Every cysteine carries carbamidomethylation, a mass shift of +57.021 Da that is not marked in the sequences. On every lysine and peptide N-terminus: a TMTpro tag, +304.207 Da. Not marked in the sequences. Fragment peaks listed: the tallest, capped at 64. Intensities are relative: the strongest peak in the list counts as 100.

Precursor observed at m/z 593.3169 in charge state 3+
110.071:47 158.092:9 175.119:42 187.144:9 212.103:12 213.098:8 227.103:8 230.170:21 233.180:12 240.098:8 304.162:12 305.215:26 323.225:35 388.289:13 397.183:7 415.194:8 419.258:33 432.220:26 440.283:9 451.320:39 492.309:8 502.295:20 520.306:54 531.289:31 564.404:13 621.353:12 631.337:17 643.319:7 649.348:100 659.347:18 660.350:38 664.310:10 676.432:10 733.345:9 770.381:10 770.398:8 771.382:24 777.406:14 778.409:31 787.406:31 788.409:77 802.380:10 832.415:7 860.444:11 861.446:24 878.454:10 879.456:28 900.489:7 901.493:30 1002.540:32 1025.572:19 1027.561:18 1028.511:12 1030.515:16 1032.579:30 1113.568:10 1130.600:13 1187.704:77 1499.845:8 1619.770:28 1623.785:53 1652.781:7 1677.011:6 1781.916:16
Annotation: 175.119 -> y1 +R, 304.162 -> y2 +E, 432.220 -> y3 +Q, 531.289 -> y4 +V, 659.347 -> y5 +Q, 787.406 -> y6 +Q, 900.489 -> y7 +L, 419.258 -> b1 +N, 520.306 -> b2 +T, 649.348 -> b3 +E, 777.406 -> b4 +Q, 878.454 -> b5 +T, 158.092 -> y1-NH3, 415.194 -> y3-NH3, 770.381 -> y6-NH3, 502.295 -> b2-H2O, 631.337 -> b3-H2O, 860.444 -> b5-H2O, 492.309 -> a2, 621.353 -> a3, 305.215 -> cleaved tag
Assignment: NTEQTLQQVQER
Assignment confidence: confident
Formula: C67[13C]7H125N21[15N]2O27
Theoretical neutral mass: 1776.9291 Da
Explained intensity: 36%
Cleavages seen: 11 of 11
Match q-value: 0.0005
Protein: Laminin subunit beta-2 (Lamb2, P15800)
Residues: 1637-1648
Neutral mass: 1776.929 Da
Residues the ladder does not order: none

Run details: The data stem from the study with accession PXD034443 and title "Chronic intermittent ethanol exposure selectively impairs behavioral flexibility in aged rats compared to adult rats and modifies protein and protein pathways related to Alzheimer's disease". This sample is of Rattus norvegicus origin. Experimental condition: material: hippocampus; time: young adult (8 weeks old at start); tmt mix: ethanol gavage and water gavage rats; fraction: 12. The proteins had been digested by trypsin. For these measurements the instrument was Q Exactive HF.